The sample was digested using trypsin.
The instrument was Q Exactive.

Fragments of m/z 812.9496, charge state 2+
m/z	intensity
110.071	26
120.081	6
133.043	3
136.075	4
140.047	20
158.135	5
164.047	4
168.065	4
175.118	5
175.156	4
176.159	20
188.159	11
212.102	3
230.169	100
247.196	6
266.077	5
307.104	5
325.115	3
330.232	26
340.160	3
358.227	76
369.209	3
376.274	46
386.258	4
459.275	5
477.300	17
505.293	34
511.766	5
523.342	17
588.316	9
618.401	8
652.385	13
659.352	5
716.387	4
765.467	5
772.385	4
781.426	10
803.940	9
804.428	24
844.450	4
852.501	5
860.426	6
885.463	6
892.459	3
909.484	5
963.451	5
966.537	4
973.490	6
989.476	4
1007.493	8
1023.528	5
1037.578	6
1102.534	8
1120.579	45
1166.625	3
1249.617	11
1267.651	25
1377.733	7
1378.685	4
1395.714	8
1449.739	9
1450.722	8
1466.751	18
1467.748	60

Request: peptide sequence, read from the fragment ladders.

The precursor, m/z 812.9496 with charge state 2+, has neutral mass 1623.885 Da.

y series | from C-terminus | start H2O + H+ (19.018):
y1 376.274: +357.256 = K(+229.16)
y3 618.401: +242.127 = a gap, perhaps E + L/I
y4 765.467: +147.066 = F
y5 852.501: +87.034 = S
y6 966.537: +114.036 = N
y7 1037.578: +71.041 = A
y8 1166.625: +129.047 = E
Delta mass, final y ion to intact peptide (MH+): 458.27 = a gap, perhaps Q + T, after taking off the terminal +229.16

Start at 1.007 (a proton) and follow the b series from the N-terminus:
b1 358.227: +357.220 = Q with the terminal +229.16
b2 459.275: +101.048 = T
b3 588.316: +129.041 = E
b4 659.352: +71.036 = A
b6 860.426: +201.074 = a gap, perhaps N + S
b7 1007.493: +147.067 = F
b8 1120.579: +113.086 = L/I
b9 1249.617: +129.038 = E
Remainder from the last b ion to MH+ minus water: 357.26 = K(+229.16)

Result: [TMT6plex]-QTEANSFLEK[TMT6plex], 1623.887 Da (calculated). The steps do not tell L from I, so the letters chosen there are not shown by the ladders.

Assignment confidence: confident
Fragment annotation: [(230.169, "cleaved tag"), (358.227, "b1"), (376.274, "y1"), (1120.579, "b8"), (330.232, "a1"), (804.428, "p-NH3 2+"), (1249.617, "b9"), (588.316, "b3"), (803.940, "p-H2O 2+"), (1007.493, "b7"), (618.401, "y3"), (1037.578, "y7"), (120.081, "F immonium"), (860.426, "b6"), (852.501, "y5"), (459.275, "b2"), (765.467, "y4"), (659.352, "b4"), (966.537, "y6"), (989.476, "b7-H2O"), (1166.625, "y8")]